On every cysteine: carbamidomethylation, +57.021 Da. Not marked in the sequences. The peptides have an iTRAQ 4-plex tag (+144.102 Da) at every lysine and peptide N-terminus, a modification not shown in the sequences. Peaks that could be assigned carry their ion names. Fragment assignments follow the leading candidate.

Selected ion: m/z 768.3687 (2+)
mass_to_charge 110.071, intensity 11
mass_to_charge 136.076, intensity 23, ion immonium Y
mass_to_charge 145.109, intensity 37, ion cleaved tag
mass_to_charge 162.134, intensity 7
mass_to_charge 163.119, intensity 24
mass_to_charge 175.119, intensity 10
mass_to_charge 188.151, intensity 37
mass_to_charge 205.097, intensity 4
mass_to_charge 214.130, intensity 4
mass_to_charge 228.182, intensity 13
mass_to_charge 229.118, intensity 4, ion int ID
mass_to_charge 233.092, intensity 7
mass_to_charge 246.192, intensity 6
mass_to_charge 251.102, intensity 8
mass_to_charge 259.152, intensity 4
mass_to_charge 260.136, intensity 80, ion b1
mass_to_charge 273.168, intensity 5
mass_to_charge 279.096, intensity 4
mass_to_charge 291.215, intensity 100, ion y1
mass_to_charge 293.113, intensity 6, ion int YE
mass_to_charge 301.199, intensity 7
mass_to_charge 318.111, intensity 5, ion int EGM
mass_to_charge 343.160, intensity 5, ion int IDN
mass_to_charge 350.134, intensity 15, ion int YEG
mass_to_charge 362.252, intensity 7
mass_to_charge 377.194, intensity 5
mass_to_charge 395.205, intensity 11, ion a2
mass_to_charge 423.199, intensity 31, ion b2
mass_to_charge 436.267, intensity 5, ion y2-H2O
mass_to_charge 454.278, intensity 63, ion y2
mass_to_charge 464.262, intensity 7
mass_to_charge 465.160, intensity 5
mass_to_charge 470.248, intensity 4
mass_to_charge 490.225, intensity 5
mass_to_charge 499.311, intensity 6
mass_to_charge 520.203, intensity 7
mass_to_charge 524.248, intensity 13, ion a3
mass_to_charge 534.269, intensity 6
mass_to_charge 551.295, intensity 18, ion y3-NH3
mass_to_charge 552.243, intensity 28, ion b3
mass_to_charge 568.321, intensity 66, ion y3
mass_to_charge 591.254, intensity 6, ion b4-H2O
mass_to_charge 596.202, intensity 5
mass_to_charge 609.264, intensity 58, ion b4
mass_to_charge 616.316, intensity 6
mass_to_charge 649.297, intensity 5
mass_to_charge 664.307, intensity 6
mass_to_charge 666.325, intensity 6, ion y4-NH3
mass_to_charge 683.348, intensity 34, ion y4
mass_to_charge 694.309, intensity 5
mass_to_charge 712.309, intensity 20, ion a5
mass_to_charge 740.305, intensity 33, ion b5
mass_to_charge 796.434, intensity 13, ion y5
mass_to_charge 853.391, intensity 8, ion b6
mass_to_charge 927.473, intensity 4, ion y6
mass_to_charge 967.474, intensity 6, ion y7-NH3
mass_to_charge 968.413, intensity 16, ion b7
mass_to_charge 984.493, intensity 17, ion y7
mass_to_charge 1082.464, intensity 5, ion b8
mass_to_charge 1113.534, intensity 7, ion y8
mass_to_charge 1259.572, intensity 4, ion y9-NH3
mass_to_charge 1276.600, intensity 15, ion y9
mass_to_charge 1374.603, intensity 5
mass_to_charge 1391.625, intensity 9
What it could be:
1) N[Deamidated]YEGMIDNYK	secure, 99%
Modifications: deamidation on N1
Chemical formula: C62[13C]6H102N14[15N]2O22S
Calculated mass: 1534.7217 Da
Error: +0.7 ppm
Share of listed intensity explained: 76%
Bond coverage: 9 of 9
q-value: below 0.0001
Species: Mus musculus
Residues whose order the peaks leave open: none

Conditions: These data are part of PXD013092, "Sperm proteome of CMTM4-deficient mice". In terms of species, the sample is from Mus musculus. Sample details: material: sperm; itraq mix: Cmtm4 knockout and wild type. Digestion was done with trypsin. MS/MS acquired on Q Exactive.